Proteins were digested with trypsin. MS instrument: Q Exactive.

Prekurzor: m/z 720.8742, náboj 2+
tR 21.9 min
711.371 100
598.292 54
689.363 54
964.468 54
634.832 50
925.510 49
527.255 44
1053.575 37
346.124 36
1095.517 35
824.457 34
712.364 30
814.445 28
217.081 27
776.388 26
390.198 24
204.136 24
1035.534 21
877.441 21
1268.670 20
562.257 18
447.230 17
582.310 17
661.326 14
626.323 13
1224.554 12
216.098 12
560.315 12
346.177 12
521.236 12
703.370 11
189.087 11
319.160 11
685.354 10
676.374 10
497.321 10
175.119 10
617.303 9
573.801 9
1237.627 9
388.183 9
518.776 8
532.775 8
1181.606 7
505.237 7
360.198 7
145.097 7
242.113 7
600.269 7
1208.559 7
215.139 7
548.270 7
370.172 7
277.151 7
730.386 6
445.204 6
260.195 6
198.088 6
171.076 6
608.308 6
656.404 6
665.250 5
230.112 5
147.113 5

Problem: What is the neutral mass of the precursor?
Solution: 1439.734 Da, obtained as 2 × (m/z − 1.00728).

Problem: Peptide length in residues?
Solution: The peptide is 14 residues long.

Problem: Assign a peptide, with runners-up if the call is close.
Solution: ATSQQTLLAHADGK (confidence 0.99)

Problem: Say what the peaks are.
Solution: 145.097 = a2+; 147.113 = y1+; 171.076 = int TS-H2O; 189.087 = int TS; 198.088 = int SQ-H2O; 204.136 = y2+; 215.139 = int TL; 216.098 = int SQ; 230.112 = int QT; 242.113 = b3-H2O+; 319.160 = y3+; 370.172 = b4-H2O+; 388.183 = b4+; 390.198 = y4+; 445.204 = int TSQQ; 518.776 = y10-NH3++; 527.255 = y5+; 582.310 = y11-H2O++; 598.292 = y6+; 600.269 = b6-NH3+; 626.323 = y12-NH3++; 634.832 = y12++; 685.354 = y13++; 711.371 = y7+; 712.364 = precursor-NH3++; 730.386 = b7+; 824.457 = y8+; 925.510 = y9+; 1053.575 = y10+; 1181.606 = y11+; 1237.627 = b12+; 1268.670 = y12+

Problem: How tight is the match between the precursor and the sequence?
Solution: The m/z calculates to 720.8757, so the error is -2.1 ppm.